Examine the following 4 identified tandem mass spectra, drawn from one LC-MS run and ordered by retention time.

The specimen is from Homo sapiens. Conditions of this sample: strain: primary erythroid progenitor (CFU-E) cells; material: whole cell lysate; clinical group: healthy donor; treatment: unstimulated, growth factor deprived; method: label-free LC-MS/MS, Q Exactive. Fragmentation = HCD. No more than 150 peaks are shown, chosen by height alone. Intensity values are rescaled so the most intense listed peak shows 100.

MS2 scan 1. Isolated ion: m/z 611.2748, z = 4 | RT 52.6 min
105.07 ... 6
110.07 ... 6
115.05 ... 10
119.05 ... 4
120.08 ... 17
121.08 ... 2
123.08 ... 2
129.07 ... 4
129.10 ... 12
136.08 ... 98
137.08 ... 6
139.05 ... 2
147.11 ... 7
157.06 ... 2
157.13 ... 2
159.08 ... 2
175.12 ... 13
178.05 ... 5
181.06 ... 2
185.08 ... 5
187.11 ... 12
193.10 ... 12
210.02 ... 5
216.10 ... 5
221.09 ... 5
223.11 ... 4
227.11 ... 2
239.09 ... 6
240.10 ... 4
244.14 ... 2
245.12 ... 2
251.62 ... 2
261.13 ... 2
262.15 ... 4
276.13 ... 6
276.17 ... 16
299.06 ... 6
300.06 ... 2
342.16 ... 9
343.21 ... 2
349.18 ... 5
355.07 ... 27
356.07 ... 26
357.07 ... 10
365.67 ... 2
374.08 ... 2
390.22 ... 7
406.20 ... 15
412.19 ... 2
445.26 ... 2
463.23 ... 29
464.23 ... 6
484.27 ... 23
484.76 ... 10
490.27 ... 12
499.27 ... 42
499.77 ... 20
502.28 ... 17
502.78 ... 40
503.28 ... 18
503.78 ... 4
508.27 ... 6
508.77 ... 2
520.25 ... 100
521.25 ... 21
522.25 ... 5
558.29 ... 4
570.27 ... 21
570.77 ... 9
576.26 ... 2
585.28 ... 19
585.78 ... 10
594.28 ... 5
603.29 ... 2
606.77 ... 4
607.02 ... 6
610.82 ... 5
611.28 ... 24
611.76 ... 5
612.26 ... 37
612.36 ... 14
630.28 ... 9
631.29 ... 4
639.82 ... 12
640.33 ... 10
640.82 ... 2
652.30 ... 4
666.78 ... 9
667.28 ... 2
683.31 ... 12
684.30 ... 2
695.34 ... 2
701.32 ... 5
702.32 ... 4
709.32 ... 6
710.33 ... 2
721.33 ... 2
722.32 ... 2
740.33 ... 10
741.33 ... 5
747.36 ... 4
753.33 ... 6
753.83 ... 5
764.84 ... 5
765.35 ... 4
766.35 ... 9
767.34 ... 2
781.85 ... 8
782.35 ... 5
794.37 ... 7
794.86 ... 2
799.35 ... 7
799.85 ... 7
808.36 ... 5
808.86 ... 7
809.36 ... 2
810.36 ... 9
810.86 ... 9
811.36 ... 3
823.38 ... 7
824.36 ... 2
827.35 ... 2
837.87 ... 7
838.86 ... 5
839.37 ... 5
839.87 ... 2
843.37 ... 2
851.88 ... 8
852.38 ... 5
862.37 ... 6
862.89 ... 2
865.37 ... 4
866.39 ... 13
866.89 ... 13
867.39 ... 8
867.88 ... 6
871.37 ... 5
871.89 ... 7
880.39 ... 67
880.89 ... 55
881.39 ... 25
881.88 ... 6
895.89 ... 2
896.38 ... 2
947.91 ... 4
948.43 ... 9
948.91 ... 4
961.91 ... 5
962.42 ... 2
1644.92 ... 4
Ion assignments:
m/z 115.05: GG internal
m/z 120.08: imm(F)
m/z 121.08: imm(F) isotope
m/z 136.08: imm(Y)
m/z 137.08: imm(Y) isotope
m/z 175.12: y1
m/z 193.10: GY-CO internal
m/z 221.09: GY internal
m/z 223.11: y5-H2O++
m/z 227.11: b2-NH3
m/z 244.14: b2
m/z 245.12: y2-NH3
m/z 251.62: y6-H2O++
m/z 262.15: y2
m/z 342.16: y7++
m/z 349.18: y3
m/z 406.20: y4
m/z 412.19: b9++
m/z 463.23: y5
m/z 464.23: y5 isotope
m/z 520.25: y6
m/z 521.25: y6 isotope
m/z 606.77: p-H2O++++
m/z 607.02: p-NH3++++
m/z 652.30: b6
m/z 683.31: y7
m/z 709.32: b7
m/z 721.33: b16++
m/z 740.33: y8
m/z 753.33: y16++
m/z 753.83: y16++ isotope
m/z 764.84: b17++
m/z 765.35: b17++ isotope
m/z 766.35: b8
m/z 781.85: y17++
m/z 799.35: b18-H2O++
m/z 799.85: b18-H2O++ isotope
m/z 808.36: b18++
m/z 808.86: b18++ isotope
m/z 810.36: y18++
m/z 810.86: y18++ isotope
m/z 811.36: y18++ 2nd isotope
m/z 823.38: b9
m/z 827.35: y9
m/z 838.86: y19++
m/z 839.37: y19++ isotope
m/z 839.87: y19++ 2nd isotope
m/z 843.37: b19-NH3++
m/z 851.88: b19++
m/z 852.38: b19++ isotope
m/z 862.37: b10-H2O
m/z 871.37: b20-H2O++
m/z 871.89: b20-NH3++
m/z 880.39: b10
m/z 881.39: b10 isotope
m/z 895.89: y21++
m/z 896.38: y10-H2O
m/z 961.91: b21++
m/z 962.42: b21++ isotope
Proposed peptide: SRFSSSGGGGGGGRFSSSSGYGGGSSR, probability 99%

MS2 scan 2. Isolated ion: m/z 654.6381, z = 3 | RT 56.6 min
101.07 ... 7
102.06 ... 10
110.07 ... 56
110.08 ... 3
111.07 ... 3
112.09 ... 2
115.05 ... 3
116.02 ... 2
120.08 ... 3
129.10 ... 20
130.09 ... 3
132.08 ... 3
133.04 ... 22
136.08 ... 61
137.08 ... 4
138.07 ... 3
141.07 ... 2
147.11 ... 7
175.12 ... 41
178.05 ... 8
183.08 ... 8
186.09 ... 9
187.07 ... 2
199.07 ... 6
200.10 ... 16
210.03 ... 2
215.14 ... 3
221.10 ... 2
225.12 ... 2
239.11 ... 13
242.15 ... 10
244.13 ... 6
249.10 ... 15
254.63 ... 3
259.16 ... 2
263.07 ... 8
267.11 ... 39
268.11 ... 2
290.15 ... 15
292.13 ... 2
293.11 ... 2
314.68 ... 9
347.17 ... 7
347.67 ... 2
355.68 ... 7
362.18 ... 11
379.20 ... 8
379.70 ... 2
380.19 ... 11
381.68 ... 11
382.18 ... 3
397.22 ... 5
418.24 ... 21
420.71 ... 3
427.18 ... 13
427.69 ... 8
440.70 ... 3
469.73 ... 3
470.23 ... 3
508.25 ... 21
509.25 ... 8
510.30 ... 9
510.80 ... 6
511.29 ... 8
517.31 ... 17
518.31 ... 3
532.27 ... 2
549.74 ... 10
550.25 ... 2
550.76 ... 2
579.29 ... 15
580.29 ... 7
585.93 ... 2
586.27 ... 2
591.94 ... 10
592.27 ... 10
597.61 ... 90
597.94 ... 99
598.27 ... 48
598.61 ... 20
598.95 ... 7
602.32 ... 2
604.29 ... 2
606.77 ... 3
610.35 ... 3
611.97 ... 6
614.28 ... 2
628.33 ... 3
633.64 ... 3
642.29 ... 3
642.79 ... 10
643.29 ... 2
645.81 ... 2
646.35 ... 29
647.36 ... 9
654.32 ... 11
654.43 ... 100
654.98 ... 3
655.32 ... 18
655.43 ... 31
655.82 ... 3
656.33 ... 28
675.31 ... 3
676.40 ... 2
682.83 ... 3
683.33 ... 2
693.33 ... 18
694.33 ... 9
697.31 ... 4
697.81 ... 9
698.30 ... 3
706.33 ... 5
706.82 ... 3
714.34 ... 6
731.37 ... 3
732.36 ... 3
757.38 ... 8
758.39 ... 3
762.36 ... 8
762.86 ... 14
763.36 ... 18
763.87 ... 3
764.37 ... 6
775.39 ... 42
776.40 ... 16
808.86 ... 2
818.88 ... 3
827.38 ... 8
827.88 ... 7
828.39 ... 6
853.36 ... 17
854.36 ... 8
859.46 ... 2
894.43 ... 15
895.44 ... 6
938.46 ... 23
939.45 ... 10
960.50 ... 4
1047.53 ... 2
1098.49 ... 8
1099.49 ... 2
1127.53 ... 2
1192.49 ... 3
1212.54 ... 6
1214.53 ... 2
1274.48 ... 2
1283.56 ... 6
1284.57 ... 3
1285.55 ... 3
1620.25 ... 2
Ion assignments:
m/z 101.07: imm(Q)
m/z 102.06: imm(E)
m/z 110.07: imm(H)
m/z 111.07: imm(H) isotope
m/z 112.09: imm(R-NH3)
m/z 133.04: imm(C(cam))
m/z 136.08: imm(Y)
m/z 137.08: imm(Y) isotope
m/z 175.12: y1
m/z 259.16: y4++
m/z 290.15: y2
m/z 314.68: y5-H2O++
m/z 362.18: HEL-H2O internal
m/z 379.20: y6-H2O++
m/z 379.70: y6-H2O++ isotope
m/z 380.19: HEL internal
m/z 418.24: y3
m/z 469.73: y7++
m/z 508.25: HELQ internal
m/z 509.25: HELQ internal isotope
m/z 517.31: y4
m/z 518.31: y4 isotope
m/z 549.74: y8++
m/z 550.25: y8++ isotope
m/z 597.61: y14+++
m/z 597.94: y14+++ isotope
m/z 598.27: y14+++ 2nd isotope
m/z 598.61: y14+++ 3rd isotope
m/z 606.77: y9++
m/z 642.29: y10++
m/z 646.35: y5
m/z 647.36: y5 isotope
m/z 697.31: y11-H2O++
m/z 697.81: y11-NH3++
m/z 698.30: y11-NH3++ isotope
m/z 706.33: y11++
m/z 757.38: y6-H2O
m/z 758.39: y6-H2O isotope
m/z 762.86: y12++
m/z 763.36: y12++ isotope
m/z 775.39: y6
m/z 776.40: y6 isotope
m/z 818.88: y13-NH3++
m/z 827.38: y13++
m/z 827.88: y13++ isotope
m/z 828.39: y13++ 2nd isotope
m/z 938.46: y7
m/z 1098.49: y8
m/z 1099.49: y8 isotope
m/z 1212.54: y9
m/z 1283.56: y10
m/z 1284.57: y10 isotope
Proposed peptide: [Carbamyl]-KHELQANC[Carbamidomethyl]YEEVKDR, probability 90%

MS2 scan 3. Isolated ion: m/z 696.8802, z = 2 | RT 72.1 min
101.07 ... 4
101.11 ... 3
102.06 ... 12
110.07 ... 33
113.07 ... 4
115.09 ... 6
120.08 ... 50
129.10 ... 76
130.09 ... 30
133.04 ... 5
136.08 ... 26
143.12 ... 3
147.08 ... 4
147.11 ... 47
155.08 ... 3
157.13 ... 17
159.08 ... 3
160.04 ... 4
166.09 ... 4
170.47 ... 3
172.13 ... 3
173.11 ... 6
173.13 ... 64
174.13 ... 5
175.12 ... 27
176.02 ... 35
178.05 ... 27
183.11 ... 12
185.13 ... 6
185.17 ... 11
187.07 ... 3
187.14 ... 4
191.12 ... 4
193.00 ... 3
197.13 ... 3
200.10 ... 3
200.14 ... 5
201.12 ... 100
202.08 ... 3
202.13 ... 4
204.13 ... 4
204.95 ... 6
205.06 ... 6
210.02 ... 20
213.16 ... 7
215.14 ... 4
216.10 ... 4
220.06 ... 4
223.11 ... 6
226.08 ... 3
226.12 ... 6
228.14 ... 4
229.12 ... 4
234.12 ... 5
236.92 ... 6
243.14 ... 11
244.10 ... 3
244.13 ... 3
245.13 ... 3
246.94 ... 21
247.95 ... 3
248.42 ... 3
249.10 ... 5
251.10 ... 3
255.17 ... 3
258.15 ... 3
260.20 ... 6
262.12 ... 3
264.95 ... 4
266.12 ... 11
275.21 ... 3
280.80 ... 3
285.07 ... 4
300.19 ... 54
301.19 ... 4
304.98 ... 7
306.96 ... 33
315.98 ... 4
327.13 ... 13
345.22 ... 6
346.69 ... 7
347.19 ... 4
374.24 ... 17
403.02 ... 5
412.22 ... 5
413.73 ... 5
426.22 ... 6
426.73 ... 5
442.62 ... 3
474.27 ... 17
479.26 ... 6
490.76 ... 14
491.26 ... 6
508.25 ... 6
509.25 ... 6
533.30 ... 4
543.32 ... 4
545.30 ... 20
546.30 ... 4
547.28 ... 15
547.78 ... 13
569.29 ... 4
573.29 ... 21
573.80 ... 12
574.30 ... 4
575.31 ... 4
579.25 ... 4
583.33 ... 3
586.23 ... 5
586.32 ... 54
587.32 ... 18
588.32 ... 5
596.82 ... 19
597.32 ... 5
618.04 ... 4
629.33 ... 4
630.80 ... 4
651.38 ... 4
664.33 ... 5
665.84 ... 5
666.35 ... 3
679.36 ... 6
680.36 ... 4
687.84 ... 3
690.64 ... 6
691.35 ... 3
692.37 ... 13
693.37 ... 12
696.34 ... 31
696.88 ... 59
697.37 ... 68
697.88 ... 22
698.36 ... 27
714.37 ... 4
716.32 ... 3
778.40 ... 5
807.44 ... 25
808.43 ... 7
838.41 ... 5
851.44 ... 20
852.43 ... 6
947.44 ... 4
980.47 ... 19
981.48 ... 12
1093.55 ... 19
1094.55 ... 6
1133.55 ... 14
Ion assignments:
m/z 101.07: imm(Q)
m/z 101.11: imm(K)
m/z 102.06: imm(E)
m/z 110.07: imm(H)
m/z 129.10: y1-H2O
m/z 130.09: y1-NH3
m/z 147.11: y1
m/z 173.13: a2
m/z 174.13: a2 isotope
m/z 183.11: b2-H2O
m/z 185.17: LV-CO internal
m/z 200.14: NI-CO internal
m/z 201.12: b2
m/z 202.13: b2 isotope
m/z 213.16: LV internal
m/z 215.14: LE-CO internal
m/z 226.12: QP internal
m/z 228.14: NI internal
m/z 243.14: LE internal
m/z 260.20: y2
m/z 266.12: HQ internal
m/z 300.19: b3
m/z 301.19: b3 isotope
m/z 327.13: PDN internal
m/z 374.24: y3
m/z 426.22: y7++
m/z 479.26: VLEH internal
m/z 508.25: LEHQ internal
m/z 547.28: y9++
m/z 547.78: y9++ isotope
m/z 569.29: y5-NH3
m/z 586.32: y5
m/z 587.32: y5 isotope
m/z 596.82: y10++
m/z 597.32: y10++ isotope
m/z 696.88: p++
m/z 714.37: y6
m/z 807.44: b7
m/z 808.43: b7 isotope
m/z 851.44: y7
m/z 980.47: y8
m/z 981.48: y8 isotope
m/z 1093.55: y9
m/z 1094.55: y9 isotope
m/z 1133.55: b10
Proposed peptide: SLVLEHQPDNIK, probability 99%

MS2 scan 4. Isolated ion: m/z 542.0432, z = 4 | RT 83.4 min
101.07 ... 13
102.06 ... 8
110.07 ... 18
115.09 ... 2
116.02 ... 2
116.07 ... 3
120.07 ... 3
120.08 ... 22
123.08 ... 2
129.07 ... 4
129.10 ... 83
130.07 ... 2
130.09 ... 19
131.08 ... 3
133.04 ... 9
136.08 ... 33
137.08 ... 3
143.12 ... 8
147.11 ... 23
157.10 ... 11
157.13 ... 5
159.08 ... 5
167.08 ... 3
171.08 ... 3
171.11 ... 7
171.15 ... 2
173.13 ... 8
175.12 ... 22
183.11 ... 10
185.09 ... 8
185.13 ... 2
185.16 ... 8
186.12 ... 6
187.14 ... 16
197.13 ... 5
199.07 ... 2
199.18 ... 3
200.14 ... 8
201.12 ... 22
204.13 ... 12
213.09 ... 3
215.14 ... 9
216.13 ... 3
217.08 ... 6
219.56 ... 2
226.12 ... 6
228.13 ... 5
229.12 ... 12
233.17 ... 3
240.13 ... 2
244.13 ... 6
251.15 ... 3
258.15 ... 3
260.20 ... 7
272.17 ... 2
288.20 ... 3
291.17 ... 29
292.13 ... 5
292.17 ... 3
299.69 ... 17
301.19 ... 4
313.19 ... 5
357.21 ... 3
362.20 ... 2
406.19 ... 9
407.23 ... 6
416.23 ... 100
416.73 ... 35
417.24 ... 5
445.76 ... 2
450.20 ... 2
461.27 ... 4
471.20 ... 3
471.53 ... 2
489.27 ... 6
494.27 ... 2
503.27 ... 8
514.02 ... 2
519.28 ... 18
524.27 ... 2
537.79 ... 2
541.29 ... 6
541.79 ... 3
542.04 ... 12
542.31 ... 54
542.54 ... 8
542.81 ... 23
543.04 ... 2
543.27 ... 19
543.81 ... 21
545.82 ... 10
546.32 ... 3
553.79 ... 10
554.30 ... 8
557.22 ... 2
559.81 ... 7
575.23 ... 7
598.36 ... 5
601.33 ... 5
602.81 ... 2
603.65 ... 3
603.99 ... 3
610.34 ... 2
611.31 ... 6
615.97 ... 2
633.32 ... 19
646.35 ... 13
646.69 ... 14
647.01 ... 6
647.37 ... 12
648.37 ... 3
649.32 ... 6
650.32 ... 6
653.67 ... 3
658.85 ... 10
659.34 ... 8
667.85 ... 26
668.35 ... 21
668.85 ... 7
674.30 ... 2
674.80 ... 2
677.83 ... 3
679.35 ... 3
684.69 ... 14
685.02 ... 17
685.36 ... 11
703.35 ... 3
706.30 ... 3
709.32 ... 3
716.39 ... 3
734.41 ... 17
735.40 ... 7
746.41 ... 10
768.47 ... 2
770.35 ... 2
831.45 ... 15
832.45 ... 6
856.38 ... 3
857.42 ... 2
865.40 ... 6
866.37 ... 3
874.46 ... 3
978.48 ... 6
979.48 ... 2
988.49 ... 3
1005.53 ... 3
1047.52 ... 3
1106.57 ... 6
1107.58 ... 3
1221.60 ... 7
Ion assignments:
m/z 102.06: imm(E)
m/z 129.10: y1-H2O
m/z 130.09: y1-NH3
m/z 136.08: imm(Y)
m/z 137.08: imm(Y) isotope
m/z 147.11: y1
m/z 157.10: PS-CO internal
m/z 167.08: PS-H2O internal
m/z 185.09: PS internal
m/z 186.12: y2-H2O
m/z 187.14: LT-CO internal
m/z 197.13: LT-H2O internal
m/z 199.07: ES-H2O internal
m/z 201.12: a2
m/z 204.13: y2
m/z 213.09: DP internal
m/z 215.14: LT internal
m/z 216.13: SK internal
m/z 217.08: ES internal
m/z 229.12: b2
m/z 244.13: DK internal
m/z 291.17: y3
m/z 292.17: y3 isotope
m/z 313.19: PSK internal
m/z 357.21: b3
m/z 406.19: y4
m/z 407.23: b10+++
m/z 416.23: y8++
m/z 416.73: y8++ isotope
m/z 417.24: y8++ 2nd isotope
m/z 494.27: b8-H2O++
m/z 503.27: b8++
m/z 519.28: y5
m/z 524.27: y10++
m/z 537.79: p-NH3++++
m/z 541.29: PSKLD internal
m/z 542.04: p++++
m/z 559.81: b9++
m/z 601.33: b10-H2O++
m/z 603.65: y16+++
m/z 603.99: y16+++ isotope
m/z 610.34: b10++
m/z 646.35: y17+++
m/z 646.69: y17+++ isotope
m/z 647.37: y6
m/z 648.37: y6 isotope
m/z 658.85: b11-H2O++
m/z 659.34: b11-NH3++
m/z 667.85: b11++
m/z 668.35: b11++ isotope
m/z 684.69: y18+++
m/z 685.02: y18+++ isotope
m/z 685.36: y18+++ 2nd isotope
m/z 734.41: y7
m/z 831.45: y8
m/z 832.45: y8 isotope
m/z 1005.53: b8
m/z 1047.52: y10
Proposed peptide: LDKIRYESLTDPSKLDSGK, probability 99%